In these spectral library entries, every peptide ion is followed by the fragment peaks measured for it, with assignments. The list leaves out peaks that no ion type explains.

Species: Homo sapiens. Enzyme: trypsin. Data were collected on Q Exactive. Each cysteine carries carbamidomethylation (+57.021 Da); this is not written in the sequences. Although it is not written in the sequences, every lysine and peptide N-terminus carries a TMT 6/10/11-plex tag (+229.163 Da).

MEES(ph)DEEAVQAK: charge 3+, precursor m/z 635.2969
143.117/0.120 (internal AV-CO)
171.112/0.041 (internal AV)
173.091/0.041 (internal EA-CO)
183.076/0.037 (internal EA-H2O)
200.102/0.042 (internal QA)
201.086/0.054 (internal EA)
228.133/0.049 (internal VQ)
230.169/0.763 (cleaved tag)
241.081/0.119 (internal EE-H2O)
259.092/0.062 (internal EE)
333.214/0.096 (a1)
359.248/0.026 (y1-NH3)
361.209/0.287 (b1)
376.274/0.974 (y1)
447.311/1.000 (y2)
462.257/0.104 (a2)
490.252/0.443 (b2)
557.360/0.111 (y3-H2O)
558.343/0.374 (y3-NH3)
575.370/0.732 (y3)
591.300/0.067 (a3)
619.293/0.149 (b3)
674.437/0.196 (y4)
688.314/0.144 (b4-H3PO4)
745.474/0.095 (y5)
803.341/0.868 (b5-H3PO4)
901.317/0.137 (b5)
932.383/0.518 (b6-H3PO4)
1002.366/0.042 (a6)
1030.360/0.172 (b6)
1061.425/0.354 (b7-H3PO4)
1132.461/0.152 (b8-H3PO4)
1159.405/0.087 (b7)
Probability: 0.99